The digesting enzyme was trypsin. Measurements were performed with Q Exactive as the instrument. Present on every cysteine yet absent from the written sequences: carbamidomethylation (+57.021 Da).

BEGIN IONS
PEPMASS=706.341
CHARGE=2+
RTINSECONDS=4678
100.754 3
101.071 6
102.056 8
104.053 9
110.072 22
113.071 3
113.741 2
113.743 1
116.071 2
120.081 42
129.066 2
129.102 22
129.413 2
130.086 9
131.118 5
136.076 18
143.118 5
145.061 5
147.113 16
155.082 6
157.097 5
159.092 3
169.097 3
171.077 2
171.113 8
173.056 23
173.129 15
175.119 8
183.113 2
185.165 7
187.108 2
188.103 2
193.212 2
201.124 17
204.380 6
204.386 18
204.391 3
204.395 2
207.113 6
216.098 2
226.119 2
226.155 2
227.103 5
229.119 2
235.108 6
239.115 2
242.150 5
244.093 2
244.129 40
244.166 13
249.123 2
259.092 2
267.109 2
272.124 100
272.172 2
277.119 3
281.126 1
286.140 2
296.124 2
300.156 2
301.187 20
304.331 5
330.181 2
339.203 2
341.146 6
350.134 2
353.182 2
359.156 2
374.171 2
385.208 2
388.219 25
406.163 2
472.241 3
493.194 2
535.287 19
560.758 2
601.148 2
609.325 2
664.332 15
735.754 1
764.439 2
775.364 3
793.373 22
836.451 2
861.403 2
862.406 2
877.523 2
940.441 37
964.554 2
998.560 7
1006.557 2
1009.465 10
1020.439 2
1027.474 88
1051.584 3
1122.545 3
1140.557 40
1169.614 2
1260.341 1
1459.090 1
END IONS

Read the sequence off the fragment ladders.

The neutral mass of the precursor (m/z 706.341, 2+) is 1410.667 Da.

y series, C-terminal residue first, counted from water plus a proton (19.018):
y1 147.113: +128.095 = K
y2 244.166: +97.053 = P
y3 301.187: +57.021 = G
y4 388.219: +87.032 = S
y5 535.287: +147.068 = F
y6 664.332: +129.045 = E
y7 793.373: +129.041 = E
y8 940.441: +147.068 = F
y9 1027.474: +87.033 = S
y10 1140.557: +113.083 = L/I
From the final y ion to the full peptide (MH+): 271.12 = possibly D + R

b series | from N-terminus | start H+ (1.007):
b2 173.056: +172.049 = possibly D + G
b3 272.124: +99.068 = V
b4 385.208: +113.084 = L/I
b5 472.241: +87.033 = S

From these steps alone: {172.049}VLSFEEFSGPK. Mass does not tell L from I, so L stands for either.

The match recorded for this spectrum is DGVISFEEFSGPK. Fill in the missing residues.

172.049: DG, 172.048 by calculation
The whole peptide comes to 1410.667 Da, against 1410.667 measured.

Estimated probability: 99%
Marked peaks:
mz,ion
147.11,y1 +K
244.17,y2 +P
301.19,y3 +G
388.22,y4 +S
535.29,y5 +F
664.33,y6 +E
793.37,y7 +E
940.44,y8 +F
1027.47,y9 +S
1140.56,y10 +I
173.06,b2 +DG
272.12,b3 +V
385.21,b4 +I
472.24,b5 +S
129.10,y1-H2O
130.09,y1-NH3
226.16,y2-H2O
775.36,y7-H2O
1009.47,y9-H2O
1122.55,y10-H2O
145.06,a2
244.13,a3
155.08,GP internal
157.10,GV internal
173.13,IS-CO internal
183.11,IS-H2O internal
201.12,IS internal
207.11,SF-CO internal
235.11,SF internal
249.12,FE-CO internal
259.09,EE internal
277.12,FE internal
406.16,FEE internal
493.19,SFEE internal
102.06,Imm-E
120.08,Imm-F